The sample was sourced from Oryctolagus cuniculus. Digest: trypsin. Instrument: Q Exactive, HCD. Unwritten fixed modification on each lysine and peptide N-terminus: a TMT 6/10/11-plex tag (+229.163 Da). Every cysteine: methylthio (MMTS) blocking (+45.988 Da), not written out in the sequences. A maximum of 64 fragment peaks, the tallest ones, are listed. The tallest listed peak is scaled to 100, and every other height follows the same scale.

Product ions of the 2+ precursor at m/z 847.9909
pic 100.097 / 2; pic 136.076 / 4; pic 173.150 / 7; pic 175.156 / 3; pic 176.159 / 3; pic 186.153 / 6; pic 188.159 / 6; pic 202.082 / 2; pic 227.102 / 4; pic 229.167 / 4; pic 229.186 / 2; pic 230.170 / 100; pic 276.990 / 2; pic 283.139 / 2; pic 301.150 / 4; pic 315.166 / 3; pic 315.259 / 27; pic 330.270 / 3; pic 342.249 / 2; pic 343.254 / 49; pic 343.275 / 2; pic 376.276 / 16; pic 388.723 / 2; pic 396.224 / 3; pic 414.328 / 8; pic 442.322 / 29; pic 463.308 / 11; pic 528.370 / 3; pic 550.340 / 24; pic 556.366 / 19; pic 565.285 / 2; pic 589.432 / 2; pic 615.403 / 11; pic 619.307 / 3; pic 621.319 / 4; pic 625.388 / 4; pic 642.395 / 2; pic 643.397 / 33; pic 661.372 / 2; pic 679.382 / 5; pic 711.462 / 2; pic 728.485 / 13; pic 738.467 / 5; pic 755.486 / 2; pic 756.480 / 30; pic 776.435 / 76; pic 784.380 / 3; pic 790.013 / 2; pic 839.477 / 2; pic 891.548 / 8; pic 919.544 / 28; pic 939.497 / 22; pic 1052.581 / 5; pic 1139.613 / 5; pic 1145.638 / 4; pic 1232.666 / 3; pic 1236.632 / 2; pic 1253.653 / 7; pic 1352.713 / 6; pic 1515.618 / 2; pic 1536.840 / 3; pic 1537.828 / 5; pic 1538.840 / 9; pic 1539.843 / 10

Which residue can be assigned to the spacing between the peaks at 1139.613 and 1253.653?
Delta = 114.040; match: asparagine (N) (residue mass 114.043).

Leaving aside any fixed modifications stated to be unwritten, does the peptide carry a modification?
Nope.

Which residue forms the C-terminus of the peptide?
Lysine (K).

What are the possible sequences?
LVNSLYPESSK (0.99)

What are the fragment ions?
136.076 immonium Y; 202.082 int NS; 227.102 int PE; 230.170 tag ion; 283.139 int VNS-H2O; 301.150 int VNS; 315.166 int NSL; 315.259 a(1); 343.254 b(1); 376.276 y(1); 388.723 y(5)^2+; 414.328 a(2); 442.322 b(2); 463.308 y(2); 528.370 a(3); 550.340 y(3); 556.366 b(3); 615.403 a(4); 625.388 b(4)-H2O; 643.397 b(4); 661.372 y(4)-H2O; 679.382 y(4); 728.485 a(5); 738.467 b(5)-H2O; 756.480 b(5); 776.435 y(5); 839.477 prec-NH3^2+; 891.548 a(6); 919.544 b(6); 939.497 y(6); 1052.581 y(7); 1139.613 y(8); 1145.638 b(8); 1232.666 b(9); 1236.632 y(9)-NH3; 1253.653 y(9); 1352.713 y(10)

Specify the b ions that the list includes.
b1, b2, b3, b4, b5, b6, b8 and b9.

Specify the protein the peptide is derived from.
Calponin-homology (CH) domain-containing protein (G1TI08), residues 65 to 75; number of other genes with the same peptide: 1.

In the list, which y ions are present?
y1, y2, y3, y4, y5, y6, y7, y8, y9 and y10.